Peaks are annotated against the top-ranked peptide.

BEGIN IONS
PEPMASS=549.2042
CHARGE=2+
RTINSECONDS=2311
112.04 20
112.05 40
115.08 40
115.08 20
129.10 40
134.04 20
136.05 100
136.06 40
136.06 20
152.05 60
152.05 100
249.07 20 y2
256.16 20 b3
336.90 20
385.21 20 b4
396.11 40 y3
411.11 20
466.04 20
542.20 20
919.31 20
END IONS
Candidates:
#1 AALEDSDM[Oxidation]DD - 90%
Formula: C41H64N10O23S; Monoisotopic mass: 1096.3866 Da; Mass error: +6.6 ppm; Matched intensity: 14%; Cleavages seen: 4 of 9; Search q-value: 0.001; Observed mass: 1096.394 Da

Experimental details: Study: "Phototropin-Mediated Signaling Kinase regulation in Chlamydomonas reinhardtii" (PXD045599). Species of origin: Chlamydomonas reinhardtii. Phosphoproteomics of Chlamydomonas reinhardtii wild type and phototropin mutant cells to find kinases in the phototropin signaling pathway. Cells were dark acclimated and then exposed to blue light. Protease for the digest: trypsin. Which instrument? TripleTOF 5600.